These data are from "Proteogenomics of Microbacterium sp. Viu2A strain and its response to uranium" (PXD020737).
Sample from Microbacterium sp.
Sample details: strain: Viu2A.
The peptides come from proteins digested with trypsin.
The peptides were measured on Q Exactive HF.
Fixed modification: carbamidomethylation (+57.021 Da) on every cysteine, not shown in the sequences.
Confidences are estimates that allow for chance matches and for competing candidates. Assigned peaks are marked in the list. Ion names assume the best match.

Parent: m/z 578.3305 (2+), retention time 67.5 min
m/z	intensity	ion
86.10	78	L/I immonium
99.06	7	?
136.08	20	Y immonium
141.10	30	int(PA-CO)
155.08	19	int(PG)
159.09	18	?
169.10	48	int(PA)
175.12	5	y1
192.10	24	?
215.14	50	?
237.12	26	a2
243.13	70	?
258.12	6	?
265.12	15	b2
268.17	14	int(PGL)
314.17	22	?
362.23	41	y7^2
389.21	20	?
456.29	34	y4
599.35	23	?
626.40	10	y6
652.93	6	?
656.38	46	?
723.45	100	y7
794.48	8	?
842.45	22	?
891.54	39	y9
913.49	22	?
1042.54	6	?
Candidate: YTPAPGLPALR
Confidence in the match: 99%
PTMs: none; Formula: C54H86N14O14; Explained intensity: 58%; Cleavages seen: 5 of 10; Precursor neutral mass: 1154.646 Da
Probable second peptide in the scan: IEAWGPLGQGK (2+), giving 243.13 is b2; 314.17 is b3; 389.21 is y4; 599.35 is y6; 656.38 is y7; 842.45 is y8; 913.49 is y9; 1042.54 is y10